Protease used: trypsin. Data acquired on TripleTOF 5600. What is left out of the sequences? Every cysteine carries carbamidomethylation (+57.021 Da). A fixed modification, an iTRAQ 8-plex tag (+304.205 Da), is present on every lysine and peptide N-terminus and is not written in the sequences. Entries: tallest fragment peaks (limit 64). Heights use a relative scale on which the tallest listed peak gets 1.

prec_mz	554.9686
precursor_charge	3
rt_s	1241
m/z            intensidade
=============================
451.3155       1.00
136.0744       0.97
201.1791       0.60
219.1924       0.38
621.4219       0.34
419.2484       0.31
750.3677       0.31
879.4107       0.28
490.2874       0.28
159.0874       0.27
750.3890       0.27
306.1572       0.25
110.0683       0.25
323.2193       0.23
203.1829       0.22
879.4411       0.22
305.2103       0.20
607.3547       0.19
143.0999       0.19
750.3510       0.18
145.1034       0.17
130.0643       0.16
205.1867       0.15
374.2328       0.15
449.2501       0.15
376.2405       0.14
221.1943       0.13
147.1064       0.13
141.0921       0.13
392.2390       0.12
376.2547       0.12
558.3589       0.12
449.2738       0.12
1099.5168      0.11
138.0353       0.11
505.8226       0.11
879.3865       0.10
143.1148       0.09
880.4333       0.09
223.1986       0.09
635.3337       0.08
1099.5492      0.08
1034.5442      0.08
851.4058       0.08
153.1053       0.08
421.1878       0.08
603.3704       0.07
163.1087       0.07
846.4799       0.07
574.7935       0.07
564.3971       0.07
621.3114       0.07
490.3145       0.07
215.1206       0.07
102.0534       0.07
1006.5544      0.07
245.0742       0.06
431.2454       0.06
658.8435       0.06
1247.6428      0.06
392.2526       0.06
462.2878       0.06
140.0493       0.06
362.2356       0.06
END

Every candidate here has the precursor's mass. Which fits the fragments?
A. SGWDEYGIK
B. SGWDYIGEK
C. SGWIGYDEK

SGWDEYGIK, candidate A. Matching the b and y ions to the spectrum gives 7 for A, 5 for B and 4 for C.

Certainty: confident, 99%
Peak assignments: 102.05 (imm(E)); 136.07 (imm(Y)); 305.21 (cleaved tag); 392.24 (b(1)); 431.25 (b(2)-H2O); 451.32 (y(1)); 564.40 (y(2)); 607.35 (a(3)); 621.42 (y(3)); 635.33 (b(3)); 750.37 (b(4)); 879.41 (b(5))